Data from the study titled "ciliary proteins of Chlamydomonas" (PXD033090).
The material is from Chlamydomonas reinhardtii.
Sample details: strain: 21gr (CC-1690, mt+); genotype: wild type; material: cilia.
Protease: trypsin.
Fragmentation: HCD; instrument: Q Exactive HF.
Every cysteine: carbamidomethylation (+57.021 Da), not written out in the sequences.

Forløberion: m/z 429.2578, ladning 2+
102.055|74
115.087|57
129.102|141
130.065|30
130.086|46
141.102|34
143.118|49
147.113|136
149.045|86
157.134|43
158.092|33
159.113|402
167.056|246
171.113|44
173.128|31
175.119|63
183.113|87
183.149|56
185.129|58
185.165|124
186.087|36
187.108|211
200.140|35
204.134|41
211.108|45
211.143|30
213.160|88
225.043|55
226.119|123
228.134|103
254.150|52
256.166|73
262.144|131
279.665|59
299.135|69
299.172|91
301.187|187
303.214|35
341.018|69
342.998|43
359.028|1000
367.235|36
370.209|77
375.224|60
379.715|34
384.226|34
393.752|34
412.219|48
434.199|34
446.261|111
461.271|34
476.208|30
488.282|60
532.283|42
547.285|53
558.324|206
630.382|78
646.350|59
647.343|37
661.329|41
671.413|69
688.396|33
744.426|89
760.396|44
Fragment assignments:
ion	m/z
y1-H2O	129.102
y1-NH3	130.086
y1	147.113
a2	200.140
b2-NH3	211.108
b2	228.134
b3	299.172
y3	375.224
y4	446.261
y6	630.382
y7	744.426
Peptide candidates:
* INALAIDK - 0.99
Mods: none
Theoretical neutral mass: 856.5018 Da
Mass error: -0.9 ppm
Share of listed intensity explained: 16%
Bond coverage: 6 of 7
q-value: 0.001